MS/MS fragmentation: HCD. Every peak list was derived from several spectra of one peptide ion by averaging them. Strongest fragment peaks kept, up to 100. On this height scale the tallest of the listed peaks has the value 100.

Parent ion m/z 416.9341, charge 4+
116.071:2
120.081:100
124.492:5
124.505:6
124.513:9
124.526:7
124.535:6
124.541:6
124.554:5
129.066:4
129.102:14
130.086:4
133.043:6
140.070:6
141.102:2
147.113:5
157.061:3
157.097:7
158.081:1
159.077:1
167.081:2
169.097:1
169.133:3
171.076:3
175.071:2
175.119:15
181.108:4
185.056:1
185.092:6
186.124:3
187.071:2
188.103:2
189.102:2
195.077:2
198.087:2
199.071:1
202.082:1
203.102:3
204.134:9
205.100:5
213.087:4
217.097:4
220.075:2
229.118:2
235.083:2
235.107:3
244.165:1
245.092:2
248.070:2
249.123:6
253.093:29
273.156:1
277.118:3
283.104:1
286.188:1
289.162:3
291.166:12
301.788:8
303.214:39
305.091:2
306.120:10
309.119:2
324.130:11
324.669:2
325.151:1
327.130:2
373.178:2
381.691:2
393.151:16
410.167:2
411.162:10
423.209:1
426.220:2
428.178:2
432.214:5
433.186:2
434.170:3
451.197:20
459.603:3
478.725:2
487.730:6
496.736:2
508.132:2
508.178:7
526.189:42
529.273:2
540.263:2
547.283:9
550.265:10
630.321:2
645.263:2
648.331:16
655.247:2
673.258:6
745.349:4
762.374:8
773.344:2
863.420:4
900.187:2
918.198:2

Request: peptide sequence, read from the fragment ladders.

A precursor at m/z 416.9341 with charge 4+ means a neutral mass of 1663.707 Da.

y fragments, read from the C-terminus, starting with one water and one proton (19.018):
y1 175.119: +156.101 = R
y2 303.214: +128.095 = K
y4 547.283: +244.069 = a gap that may be D + E, or M(+15.99) + P (this step gives no order)
y5 648.331: +101.048 = T
y6 762.374: +114.043 = N
y7 863.420: +101.046 = T
From the final y ion to the full peptide (MH+): 801.29 = residues left unassigned

b series, read from the N-terminus, starting from a proton (1.007):
b2 253.093: +252.086 = a gap that may be D + H (this step gives no order)
b3 324.130: +71.037 = A
b4 411.162: +87.032 = S
b5 526.189: +115.027 = D
b6 673.258: +147.069 = F

Given the precursor mass, the b ion at 673.258 and the y ion at 863.420 break bonds that are 129.04 apart: E

Reading, N- to C-terminus: [gap 252.086]ASDFETNT[gap 244.069]KR (unresolved stretches are given as masses).

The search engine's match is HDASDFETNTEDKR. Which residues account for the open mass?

HD weighs 252.086, for the gap of 252.086.
ED weighs 244.070, for the gap of 244.069.
The whole peptide comes to 1663.707 Da, against 1663.707 measured.

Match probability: 99%
Identified fragments: Imm-F (120.081), internal AS (159.077), y(1) (175.119), internal DA (187.071), b(2)-H2O (235.083), internal FE-CO (249.123), b(2) (253.093), internal FE (277.118), y(2)-NH3 (286.188), y(2) (303.214), b(3)-H2O (306.120), b(3) (324.130), y(5)++ (324.669), y(6)-NH3++ (373.178), y(6)++ (381.691), b(4)-H2O (393.151), b(4) (411.162), y(7)-H2O++ (423.209), y(7)++ (432.214), y(8)-H2O++ (487.730), y(8)++ (496.736), b(5)-H2O (508.178), b(5) (526.189), y(4)-H2O (529.273), y(4) (547.283), y(5)-H2O (630.321), a(6) (645.263), y(5) (648.331), b(6)-H2O (655.247), b(6) (673.258), y(6)-NH3 (745.349), y(6) (762.374), y(7) (863.420)